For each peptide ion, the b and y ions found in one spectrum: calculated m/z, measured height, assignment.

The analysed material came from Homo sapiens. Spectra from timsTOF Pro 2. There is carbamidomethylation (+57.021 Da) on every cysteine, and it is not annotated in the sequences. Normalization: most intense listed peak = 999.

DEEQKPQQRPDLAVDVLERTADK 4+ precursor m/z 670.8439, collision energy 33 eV
    466.264   999 y8(2+)
    523.777   481 y9(2+)
    590.326   374 y5
    608.830   551 y11(2+)
    665.372   415 y12(2+)
    719.368   181 y6
    732.857   193 b12(2+)
    768.376   608 b13(2+)
    817.910   411 b14(2+)
    832.452   337 y7
    875.424   382 b15(2+)
    913.492   395 y16(2+)
    924.958   440 b16(2+)
    931.521   45 y8
    977.521   444 y17(2+)
    1046.548   82 y9

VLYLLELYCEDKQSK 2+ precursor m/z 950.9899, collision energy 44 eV
    234.145   999 y2
    489.307   448 b4
    605.325   586 y5
    731.434   766 b6
    734.368   740 y6
    844.518   740 b7
    1007.581   706 b8
    1057.462   801 y8
    1170.546   233 y9
    1299.589   284 y10
    1412.673   405 y11

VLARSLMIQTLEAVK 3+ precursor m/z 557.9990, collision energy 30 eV
    317.218   618 y3
    386.231   649 b7(2+)
    506.802   756 b9(2+)
    527.330   62 b5
    557.326   406 b10(2+)
    559.345   431 y5
    640.414   549 b6
    660.393   974 y6
    678.389   961 b12(2+)
    694.900   837 y12(2+)
    730.419   562 y13(2+)
    771.455   868 b7
    786.961   631 y14(2+)
    788.451   999 y7
    884.539   887 b8
    901.535   549 y8
    1426.809   169 b13

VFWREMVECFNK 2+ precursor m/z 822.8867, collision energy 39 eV
    261.156   913 y2
    408.224   999 y3
    568.255   302 y4
    697.297   999 y5
    796.366   510 y6
    849.408   676 b6
    927.406   618 y7
    948.476   172 b7
    1056.449   554 y8
    1077.519   697 b8
    1237.549   690 b9
    1384.618   417 b10
    1498.661   230 b11

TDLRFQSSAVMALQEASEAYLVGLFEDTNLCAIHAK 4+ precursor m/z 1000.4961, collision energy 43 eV
    355.209   258 y3
    468.233   741 b8(2+)
    468.293   488 y4
    486.267   571 b4
    503.751   723 b9(2+)
    539.330   387 y5
    553.285   576 b10(2+)
    571.785   543 y10(2+)
    618.806   921 b11(2+)
    633.336   203 b5
    654.324   654 b12(2+)
    699.361   373 y6
    710.866   571 b13(2+)
    761.394   483 b6
    766.382   189 y13(2+)
    774.896   502 b14(2+)
    794.893   488 y14(2+)
    812.445   134 y7
    839.417   474 b15(2+)
    844.427   483 y15(2+)
    848.426   207 b7
    874.935   433 b16(2+)
    900.969   400 y16(2+)
    935.458   106 b8
    982.501   621 y17(2+)
    982.973   414 b18(2+)
    1006.495   635 b9
    1018.020   437 y18(2+)
    1018.491   483 b19(2+)
    1027.535   161 y9
    1082.541   999 y19(2+)
    1105.564   391 b10
    1126.057   405 y20(2+)
    1142.562   327 y10
    1161.575   281 y21(2+)
    1206.099   410 b22(2+)
    1226.097   428 y22(2+)
    1234.610   253 b23(2+)
    1236.604   295 b11
    1271.605   318 y11
    1290.126   976 y23(2+)
    1291.152   451 b24(2+)
    1307.641   221 b12
    1346.668   718 y24(2+)
    1382.187   276 y25(2+)
    1418.673   87 y12
    1420.725   244 b13
    1531.757   170 y13
    1588.779   474 y14
    1687.847   235 y15

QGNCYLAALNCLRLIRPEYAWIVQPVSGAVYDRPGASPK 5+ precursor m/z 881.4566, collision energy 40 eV
    244.166   705 y2
    300.130   452 b3
    545.288   479 y10(2+)
    556.309   384 y6
    623.224   339 b5
    652.833   484 y13(2+)
    750.894   597 y15(2+)
    807.345   298 b7
    814.923   425 y16(2+)
    827.437   298 y8
    878.383   104 b8
    880.950   999 b15(2+)
    959.001   375 b16(2+)
    990.500   348 y9
    1072.049   457 b18(2+)
    1089.569   258 y10
    1217.627   280 y12
    1304.659   271 y13
    1322.188   325 y24(2+)
    1338.681   466 b22(2+)

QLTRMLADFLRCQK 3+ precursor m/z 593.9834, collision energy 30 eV
    426.231   770 y6(2+)
    435.202   597 y3
    465.247   831 b8(2+)
    499.299   632 b4
    519.263   566 y8(2+)
    591.303   433 y4
    595.324   795 b10(2+)
    630.339   51 b5
    641.326   418 y10(2+)
    704.387   189 y5
    753.389   591 b12(2+)
    769.900   984 y12(2+)
    814.460   377 b7
    817.419   999 b13(2+)
    826.442   688 y13(2+)
    851.456   331 y6
    929.487   204 b8
    966.483   240 y7

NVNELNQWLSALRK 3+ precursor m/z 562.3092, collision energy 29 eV
    558.320   999 y9(2+)
    574.367   537 y5
    614.862   708 y10(2+)
    684.331   492 b6
    687.451   410 y6
    736.404   962 y12(2+)
    873.531   440 y7
    1115.632   298 y9

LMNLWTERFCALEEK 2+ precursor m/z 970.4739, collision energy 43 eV
    276.155   999 y2
    405.198   756 y3
    518.282   468 y4
    589.319   882 y5
    1044.530   288 b8
    1282.610   198 y10
    1351.629   414 b10
    1422.666   477 b11
    1535.750   405 b12
    1581.773   261 y12
    1664.792   315 b13

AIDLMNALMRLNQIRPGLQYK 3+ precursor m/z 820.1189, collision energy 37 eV
    300.155   635 b3
    310.176   42 y2
    705.393   364 y6
    729.360   425 b7
    743.436   280 y12(2+)
    861.494   397 y7
    877.482   551 b15(2+)
    901.017   443 y15(2+)
    958.038   103 y16(2+)
    974.578   177 y8
    1023.559   518 y17(2+)
    1080.101   443 y18(2+)
    1137.614   999 y19(2+)
    1156.622   990 b20(2+)
    1216.680   196 y10

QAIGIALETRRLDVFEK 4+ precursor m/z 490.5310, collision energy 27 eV
    423.224   999 y3
    522.292   526 y4
    527.306   340 b10(2+)
    582.330   726 y9(2+)
    637.319   573 y5
    703.394   626 y11(2+)
    738.912   859 y12(2+)
    795.454   706 y13(2+)
    823.965   932 y14(2+)
    880.507   673 y15(2+)